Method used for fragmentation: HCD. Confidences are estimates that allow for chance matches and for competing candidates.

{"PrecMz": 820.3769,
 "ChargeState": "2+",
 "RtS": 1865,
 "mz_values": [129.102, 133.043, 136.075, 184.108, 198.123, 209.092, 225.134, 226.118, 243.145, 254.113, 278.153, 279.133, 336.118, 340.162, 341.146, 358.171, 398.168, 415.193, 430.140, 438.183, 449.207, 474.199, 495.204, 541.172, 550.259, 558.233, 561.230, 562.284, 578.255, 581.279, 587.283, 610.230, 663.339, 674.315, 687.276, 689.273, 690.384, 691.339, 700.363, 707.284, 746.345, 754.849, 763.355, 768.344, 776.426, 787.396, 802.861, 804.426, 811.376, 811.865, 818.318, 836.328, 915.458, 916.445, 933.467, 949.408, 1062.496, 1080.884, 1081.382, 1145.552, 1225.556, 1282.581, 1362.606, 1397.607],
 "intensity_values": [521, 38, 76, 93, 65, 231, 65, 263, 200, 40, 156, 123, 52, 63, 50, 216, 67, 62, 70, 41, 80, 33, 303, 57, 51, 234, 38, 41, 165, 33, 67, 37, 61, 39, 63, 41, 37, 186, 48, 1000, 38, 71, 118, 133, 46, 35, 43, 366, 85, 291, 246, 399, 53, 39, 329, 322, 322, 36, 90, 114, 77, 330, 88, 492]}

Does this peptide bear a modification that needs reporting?
No modifications to list.

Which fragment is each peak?
mz,ion
438.18,y4
495.20,y5 +G
610.23,y6 +D
707.28,y7 +P
836.33,y8 +E
949.41,y9 +I
1062.50,y10 +L
1225.56,y11 +Y
1282.58,y12 +G
1397.61,y13 +D
763.36,y14 2+ +K
243.15,b2 +NK
358.17,b3 +D
415.19,b4 +G
578.26,b5 +Y
691.34,b6 +L
804.43,b7 +I
933.47,b8 +E
1145.55,b10 +PD
689.27,y7-H2O
818.32,y8-H2O
225.13,b2-H2O
226.12,b2-NH3
340.16,b3-H2O
341.15,b3-NH3
398.17,b4-NH3
561.23,b5-NH3
674.32,b6-NH3
787.40,b7-NH3
915.46,b8-H2O
916.45,b8-NH3
550.26,a5
776.43,a7
811.38,prec-H2O 2+
811.87,prec-NH3 2+
336.12,internal DGY
136.08,immonium Y

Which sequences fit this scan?
NKDGYLIEPDGCKMG
Match confidence: 99%
Other candidates: none

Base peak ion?
The peak at m/z 707.284 is the ion y7, which here means the last 7 residues (PDGCKMG), charge 1+.

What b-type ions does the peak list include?
b2, b3, b4, b5, b6, b7, b8 and b10.

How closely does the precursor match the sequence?
Compared with the calculated m/z (820.3764), the error amounts to +0.7 ppm.

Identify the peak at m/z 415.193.
m/z 415.193 is b4: the first 4 residues (NKDG), charge 1+.